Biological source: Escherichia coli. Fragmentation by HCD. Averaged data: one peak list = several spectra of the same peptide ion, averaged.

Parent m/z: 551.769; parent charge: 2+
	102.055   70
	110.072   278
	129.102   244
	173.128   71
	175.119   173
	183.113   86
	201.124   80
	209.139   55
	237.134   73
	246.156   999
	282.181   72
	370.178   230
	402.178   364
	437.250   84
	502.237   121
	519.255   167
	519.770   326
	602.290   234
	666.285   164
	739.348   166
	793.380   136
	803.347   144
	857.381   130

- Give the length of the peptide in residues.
  10 residues in total.

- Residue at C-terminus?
  Arginine [R].

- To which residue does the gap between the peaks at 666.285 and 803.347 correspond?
  A difference of 137.062 is observed; it matches histidine (H), residue mass 137.059.

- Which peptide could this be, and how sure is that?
  VTVHM[Oxidation]SADAR
Probability: 99%

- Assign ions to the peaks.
  110.072: H immonium | 173.128: a2 | 175.119: y1 | 183.113: b2-H2O | 201.124: b2 | 209.139: int(VH-CO) | 237.134: int(VH) | 246.156: y2 | 282.181: b3-H2O | 370.178: y7-CH4SO²⁺ | 402.178: y7²⁺ | 437.250: b4 | 502.237: y9²⁺ | 519.255: y5 | 519.770: precursor-CH4SO²⁺ | 602.290: y6-CH4SO | 666.285: y6 | 739.348: y7-CH4SO | 793.380: b8-CH4SO | 803.347: y7 | 857.381: b8